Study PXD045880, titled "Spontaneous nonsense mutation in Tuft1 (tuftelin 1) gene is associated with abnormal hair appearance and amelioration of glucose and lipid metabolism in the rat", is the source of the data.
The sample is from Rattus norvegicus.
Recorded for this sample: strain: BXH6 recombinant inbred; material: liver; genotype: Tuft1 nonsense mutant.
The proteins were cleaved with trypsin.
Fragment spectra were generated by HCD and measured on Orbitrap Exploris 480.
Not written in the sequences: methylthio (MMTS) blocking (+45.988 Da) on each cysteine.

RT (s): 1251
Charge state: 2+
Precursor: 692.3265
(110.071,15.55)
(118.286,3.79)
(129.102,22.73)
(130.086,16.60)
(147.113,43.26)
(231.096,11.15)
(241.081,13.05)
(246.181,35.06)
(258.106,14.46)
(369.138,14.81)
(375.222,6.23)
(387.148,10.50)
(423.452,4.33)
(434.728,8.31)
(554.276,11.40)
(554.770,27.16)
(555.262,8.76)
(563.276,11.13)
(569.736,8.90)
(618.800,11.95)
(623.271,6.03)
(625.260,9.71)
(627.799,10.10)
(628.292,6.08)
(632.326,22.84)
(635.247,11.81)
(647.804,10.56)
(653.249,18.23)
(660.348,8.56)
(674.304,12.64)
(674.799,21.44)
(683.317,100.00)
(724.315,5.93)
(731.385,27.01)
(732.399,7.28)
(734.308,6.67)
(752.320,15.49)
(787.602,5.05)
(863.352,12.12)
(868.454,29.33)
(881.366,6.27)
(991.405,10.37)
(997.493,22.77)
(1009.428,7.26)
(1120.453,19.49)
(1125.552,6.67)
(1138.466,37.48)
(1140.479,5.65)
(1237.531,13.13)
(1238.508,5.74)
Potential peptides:
* EEQEHVEQEVK | 0.99
Chemical formula: C57H90N16O24
Calculated mass: 1382.6314 Da
Precursor error: +5.1 ppm
Bond coverage: 10 of 10
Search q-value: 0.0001
Observed mass: 1382.638 Da
Residues whose order the peaks leave open: none
Matched peaks:
683.317  precursor-H2O 2+
147.113  y1
1138.466  b9
246.181  y2
868.454  y7
554.770  y9-NH3 2+
731.385  y6
632.326  y5
997.493  y8
129.102  y1-H2O
1120.453  b9-H2O
653.249  b5
130.086  y1-NH3
110.071  imm H
752.320  b6
369.138  b3-H2O
258.106  int. EQ
1237.531  b10
241.081  b2-H2O
863.352  b7-H2O
618.800  y10-H2O 2+
635.247  b5-H2O
554.276  y9-H2O 2+
231.096  a2
563.276  y9 2+
387.148  b3
991.405  b8-H2O
627.799  y10 2+
625.260  a5
569.736  b9 2+
434.728  y7 2+
1009.428  b8
1125.552  y9
734.308  b6-H2O
881.366  b7
375.222  y3